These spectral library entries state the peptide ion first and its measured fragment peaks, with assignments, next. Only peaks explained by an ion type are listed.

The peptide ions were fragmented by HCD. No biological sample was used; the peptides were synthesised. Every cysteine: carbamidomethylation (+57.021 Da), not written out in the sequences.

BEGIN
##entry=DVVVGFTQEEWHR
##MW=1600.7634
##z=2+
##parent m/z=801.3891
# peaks
110.071 | 8 imm H
120.081 | 15 imm F
158.093 | 3 y1-NH3
159.091 | 2 imm W
171.149 | 14 internal-VV-CO
175.119 | 31 y1
177.102 | 6 internal-GF-CO
187.108 | 95 a2
199.144 | 7 internal-VV
205.097 | 2 internal-GF
215.103 | 100 b2
221.129 | 2 internal-FT-CO
230.114 | 5 internal-TQ
249.123 | 2 internal-FT
256.165 | 5 internal-VVG
258.110 | 2 internal-QE
288.134 | 3 internal-GFT-H2O
295.151 | 9 y2-NH3
306.145 | 3 internal-GFT
312.178 | 12 y2
314.171 | 35 b3
324.146 | 5 internal-WH
359.157 | 3 internal-TQE
434.194 | 3 y6-NH3++
481.231 | 6 y3-NH3
493.227 | 3 y7++
498.257 | 20 y3
595.274 | 2 y9++
609.289 | 2 y4-H2O
610.273 | 3 y4-NH3
627.299 | 16 y4
738.329 | 2 y5-H2O
739.318 | 2 y5-NH3
756.343 | 12 y5
866.389 | 3 y6-H2O
867.381 | 5 y6-NH3
884.401 | 11 y6
967.441 | 2 y7-H2O
968.428 | 3 y7-NH3
985.448 | 22 y7
1132.518 | 11 y8
1171.532 | 4 y9-H2O
1172.515 | 6 y9-NH3
1189.538 | 46 y9
1271.572 | 3 y10-NH3
1288.607 | 21 y10
1387.675 | 4 y11
END
Estimated probability: 0.99

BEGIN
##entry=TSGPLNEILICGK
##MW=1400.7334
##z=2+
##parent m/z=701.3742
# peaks
127.087 | 10 internal-GP-CO
129.102 | 9 y1-H2O
147.113 | 8 y1
155.082 | 19 internal-GP
161.092 | 13 a2
171.077 | 8 b2-H2O
183.149 | 17 internal-PL-CO
189.087 | 8 b2
199.181 | 22 internal-IL-CO
204.134 | 28 y2
211.144 | 10 internal-PL
227.175 | 19 internal-IL
228.098 | 13 b3-H2O
242.113 | 7 internal-SGP
244.093 | 5 internal-NE
268.165 | 7 internal-GPL
325.188 | 9 internal-PLN
346.154 | 4 y3-H2O
357.177 | 9 internal-LNE
364.165 | 100 y3
382.209 | 5 internal-GPLN
438.234 | 6 b5-H2O
454.229 | 8 internal-PLNE
456.247 | 4 b5
470.261 | 10 internal-LNEI
477.249 | 46 y4
553.261 | 9 b6-NH3
567.316 | 5 internal-PLNEI
570.309 | 5 y10-NH3++
578.824 | 31 y10++
590.333 | 51 y5
598.822 | 4 y11-NH3++
607.329 | 14 y11++
682.303 | 9 b7-NH3
703.417 | 40 y6
814.448 | 4 y7-H2O
832.461 | 32 y7
929.477 | 6 y8-NH3
946.503 | 58 y8
1059.588 | 17 y9
1156.631 | 9 y10
1213.664 | 12 y11
END
Estimated probability: 0.99

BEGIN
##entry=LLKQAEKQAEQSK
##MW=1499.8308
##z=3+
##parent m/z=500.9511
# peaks
129.102 | 19 y1-H2O
130.087 | 1 y1-NH3
147.113 | 3 y1
199.181 | 33 a2
216.134 | 1 y2-H2O
227.176 | 11 b2
234.145 | 5 y2
242.187 | 2 internal-LK
329.145 | 1 internal-QAE
336.670 | 6 y6-H2O++
344.193 | 1 y3-H2O
345.674 | 3 y6++
355.273 | 1 b3
362.203 | 3 y3
406.256 | 3 b7++
409.723 | 8 y7++
425.562 | 17 y11+++
457.243 | 4 internal-KQAE
461.278 | 2 b8-H2O++
463.257 | 12 y12+++
470.286 | 6 b8++
474.243 | 2 y8++
483.331 | 3 b4
491.247 | 5 y4
494.950 | 9 parent-H2O+++
495.279 | 28 parent-NH3+++
505.802 | 2 b9++
509.762 | 7 y9++
554.368 | 2 b5
562.283 | 16 y5
564.787 | 8 y10-H2O++
565.280 | 13 y10-NH3++
570.327 | 3 b10++
573.791 | 22 y10++
628.832 | 4 y11-H2O++
629.328 | 9 y11-NH3++
634.354 | 2 b11++
637.839 | 100 y11++
672.334 | 2 y6-H2O
673.318 | 4 y6-NH3
677.870 | 2 b12++
683.410 | 5 b6
685.872 | 3 y12-NH3++
690.343 | 11 y6
694.381 | 35 y12++
811.508 | 4 b7
818.438 | 2 y7
1018.523 | 2 y9
END
Estimated probability: 0.99